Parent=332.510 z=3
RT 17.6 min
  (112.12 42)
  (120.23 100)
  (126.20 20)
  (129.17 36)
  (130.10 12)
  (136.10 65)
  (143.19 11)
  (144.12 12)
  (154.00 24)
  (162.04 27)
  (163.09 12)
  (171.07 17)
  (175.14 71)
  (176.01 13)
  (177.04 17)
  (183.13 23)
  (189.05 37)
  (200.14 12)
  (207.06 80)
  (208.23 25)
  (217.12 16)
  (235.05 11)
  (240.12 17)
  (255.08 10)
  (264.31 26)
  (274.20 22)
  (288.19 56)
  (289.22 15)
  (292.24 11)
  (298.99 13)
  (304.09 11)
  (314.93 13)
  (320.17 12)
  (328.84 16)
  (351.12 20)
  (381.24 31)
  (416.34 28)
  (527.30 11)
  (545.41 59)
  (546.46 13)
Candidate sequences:
1) SFSEEKLR (95%)
Modifications: none; Formula: C43H70N12O15; Calculated monoisotopic mass: 994.5084 Da; Intensity explained: 44%; Bond coverage: 5 of 7; Observed mass: 994.508 Da; Residues whose order the peaks leave open: S1-F2, S3-E4
Fragment matches:
  (112.12 42) ?
  (120.23 100) immonium F
  (126.20 20) ?
  (129.17 36) ?
  (130.10 12) ?
  (136.10 65) ?
  (143.19 11) ?
  (144.12 12) ?
  (154.00 24) ?
  (162.04 27) ?
  (163.09 12) ?
  (171.07 17) ?
  (175.14 71) y(1)
  (176.01 13) ?
  (177.04 17) ?
  (183.13 23) ?
  (189.05 37) ?
  (200.14 12) ?
  (207.06 80) a(2)
  (208.23 25) ?
  (217.12 16) b(2)-18 or b(4)-18^2
  (235.05 11) b(2)
  (240.12 17) ?
  (255.08 10) ?
  (264.31 26) ?
  (274.20 22) ?
  (288.19 56) y(2)
  (289.22 15) ?
  (292.24 11) ?
  (298.99 13) ?
  (304.09 11) ?
  (314.93 13) ?
  (320.17 12) ?
  (328.84 16) ?
  (351.12 20) ?
  (381.24 31) y(6)^2
  (416.34 28) y(3)
  (527.30 11) ?
  (545.41 59) y(4)
  (546.46 13) y(4) M+1

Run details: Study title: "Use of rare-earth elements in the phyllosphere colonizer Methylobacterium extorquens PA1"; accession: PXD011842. Organism of origin: Methylorubrum extorquens PA1. Recorded for this sample: strain: PA1; material: bacterial cells. Proteolysis was carried out with trypsin. Peptides were fragmented with HCD and the spectra were recorded on Orbitrap Fusion. MS2 resolution: low (0.5 m/z tolerance).